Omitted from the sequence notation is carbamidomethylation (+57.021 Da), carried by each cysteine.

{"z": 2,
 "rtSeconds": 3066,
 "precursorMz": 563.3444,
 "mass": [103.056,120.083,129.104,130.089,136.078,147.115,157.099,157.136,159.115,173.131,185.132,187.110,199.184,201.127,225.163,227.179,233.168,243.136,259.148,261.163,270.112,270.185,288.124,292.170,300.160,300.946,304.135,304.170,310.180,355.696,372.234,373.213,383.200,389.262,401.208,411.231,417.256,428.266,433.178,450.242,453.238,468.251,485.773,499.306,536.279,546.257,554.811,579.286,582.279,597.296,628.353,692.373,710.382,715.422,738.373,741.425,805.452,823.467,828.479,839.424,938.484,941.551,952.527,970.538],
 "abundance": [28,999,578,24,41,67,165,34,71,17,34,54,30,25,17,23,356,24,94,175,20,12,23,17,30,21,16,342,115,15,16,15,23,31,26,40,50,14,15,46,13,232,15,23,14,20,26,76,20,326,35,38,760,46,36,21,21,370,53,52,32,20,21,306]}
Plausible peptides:
  AILSLEAPVGR | probable, 90%
Theoretical neutral mass: 1124.6554 Da
Share of listed intensity explained: 4%
Cleavages seen: 6 of 10
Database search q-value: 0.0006
Neutral mass: 1124.674 Da
Interpreted peaks: {"a2": 157.136, "b2": 185.132, "y4-NH3": 411.231, "y4": 428.266, "y5": 499.306, "y6": 628.353, "y7": 741.425, "y8": 828.479, "y9": 941.551}
Probable second peptide in the scan: GVFLIEGTYK [z=2] - y1 147.115, b2 157.099, b3 304.170, y2 310.180, b4 417.256, y4 468.251, y5 597.296, y6 710.382, y7 823.467, y8 970.538

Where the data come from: Proteolytic enzyme: trypsin. The spectra come from Q Exactive HF-X, and fragmentation was by HCD.